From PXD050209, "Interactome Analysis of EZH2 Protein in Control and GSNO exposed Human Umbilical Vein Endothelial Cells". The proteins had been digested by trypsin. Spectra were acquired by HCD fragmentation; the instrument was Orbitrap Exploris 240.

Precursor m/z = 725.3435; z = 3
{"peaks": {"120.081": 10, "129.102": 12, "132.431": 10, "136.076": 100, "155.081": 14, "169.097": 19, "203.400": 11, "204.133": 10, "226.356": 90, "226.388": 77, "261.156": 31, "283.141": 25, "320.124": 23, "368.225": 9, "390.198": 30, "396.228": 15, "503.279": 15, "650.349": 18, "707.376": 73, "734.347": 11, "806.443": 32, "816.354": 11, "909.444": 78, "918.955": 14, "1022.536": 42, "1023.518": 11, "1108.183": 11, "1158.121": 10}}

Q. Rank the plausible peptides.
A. SSYPGQITGNM[+15.9949]ICVGFLEGGK
Chance of being right: 95%

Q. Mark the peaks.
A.
imm(F)	120.08
y1-H2O	129.10
imm(Y)	136.08
int PG	155.08
y2	204.13
y3	261.16
int PGQ	283.14
b3-H2O	320.12
y4	390.20
y5	503.28
y6	650.35
y7	707.38
y8	806.44
y9	909.44
y18++	918.96
y10	1022.54